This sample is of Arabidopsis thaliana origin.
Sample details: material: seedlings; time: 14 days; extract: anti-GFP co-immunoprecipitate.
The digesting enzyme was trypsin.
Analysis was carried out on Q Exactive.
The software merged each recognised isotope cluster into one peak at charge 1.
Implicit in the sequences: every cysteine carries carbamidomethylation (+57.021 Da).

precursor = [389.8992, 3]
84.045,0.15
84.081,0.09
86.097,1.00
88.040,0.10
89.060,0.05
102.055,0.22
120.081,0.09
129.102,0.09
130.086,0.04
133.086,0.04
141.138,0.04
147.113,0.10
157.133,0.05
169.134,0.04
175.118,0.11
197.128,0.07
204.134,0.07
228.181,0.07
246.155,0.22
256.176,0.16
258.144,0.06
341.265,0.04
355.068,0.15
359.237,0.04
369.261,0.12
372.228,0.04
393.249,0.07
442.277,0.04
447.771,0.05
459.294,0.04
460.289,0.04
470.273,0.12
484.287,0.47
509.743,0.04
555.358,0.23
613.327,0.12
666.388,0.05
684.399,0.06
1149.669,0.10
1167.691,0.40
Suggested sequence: RVLDELT(-18.01)LAR, moderate, 80%
Explained peaks:
84.045,0.15 "imm(E-H2O)"
84.081,0.09 "?"
86.097,1.00 "imm(L/I)"
88.040,0.10 "imm(D)"
89.060,0.05 "?"
102.055,0.22 "imm(E)"
120.081,0.09 "b2-NH3++"
129.102,0.09 "?"
130.086,0.04 "?"
133.086,0.04 "?"
141.138,0.04 "?"
147.113,0.10 "?"
157.133,0.05 "?"
169.134,0.04 "int LT(-18.01)-CO"
175.118,0.11 "y1"
197.128,0.07 "int LT(-18.01)"
204.134,0.07 "?"
228.181,0.07 "a2"
246.155,0.22 "y2"
256.176,0.16 "b2"
258.144,0.06 "?"
341.265,0.04 "a3"
355.068,0.15 "?"
359.237,0.04 "y3"
369.261,0.12 "b3"
372.228,0.04 "?"
393.249,0.07 "?"
442.277,0.04 "y4"
447.771,0.05 "?"
459.294,0.04 "?"
460.289,0.04 "?"
470.273,0.12 "?"
484.287,0.47 "b4"
509.743,0.04 "?"
555.358,0.23 "y5"
613.327,0.12 "b5"
666.388,0.05 "y6-H2O"
684.399,0.06 "y6"
1149.669,0.10 "?"
1167.691,0.40 "?"